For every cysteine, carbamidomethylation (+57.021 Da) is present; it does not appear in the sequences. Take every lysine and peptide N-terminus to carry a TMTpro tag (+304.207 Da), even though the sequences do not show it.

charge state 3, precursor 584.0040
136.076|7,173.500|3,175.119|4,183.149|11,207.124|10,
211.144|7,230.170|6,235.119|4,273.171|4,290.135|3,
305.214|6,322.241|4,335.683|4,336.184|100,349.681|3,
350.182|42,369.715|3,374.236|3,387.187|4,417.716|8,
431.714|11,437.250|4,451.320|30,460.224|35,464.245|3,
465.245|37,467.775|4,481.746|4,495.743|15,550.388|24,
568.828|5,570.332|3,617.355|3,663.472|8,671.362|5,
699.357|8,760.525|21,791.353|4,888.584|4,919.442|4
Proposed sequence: CPHYGAPLVK, 99%
PTMs: only the fixed ones
Mass error: +0.5 ppm
Precursor neutral mass: 1748.990 Da
Order not fixed by the main ion series: P2-H3
Annotated peaks: 451.32 is y1 +K, 550.39 is y2 +V, 663.47 is y3 +L, 760.53 is y4 +P, 888.58 is y6 +GA, 465.25 is b1 +C, 699.36 is b3 +PH, 350.18 is b3(2+), 431.71 is b4(2+) +Y, 919.44 is b5 +G, 460.22 is b5(2+), 495.74 is b6(2+) +A, 437.25 is a1, 671.36 is a3, 183.15 is int(PL-28), 207.12 is int(PH-28), 211.14 is int(PL), 235.12 is int(PH), 136.08 is Y immonium, 305.21 is cleaved tag

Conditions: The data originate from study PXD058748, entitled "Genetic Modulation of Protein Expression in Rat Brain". The specimen is from Rattus norvegicus. The sample: material: whole brain. The digestion used trypsin. Instrument: Orbitrap Fusion, HCD.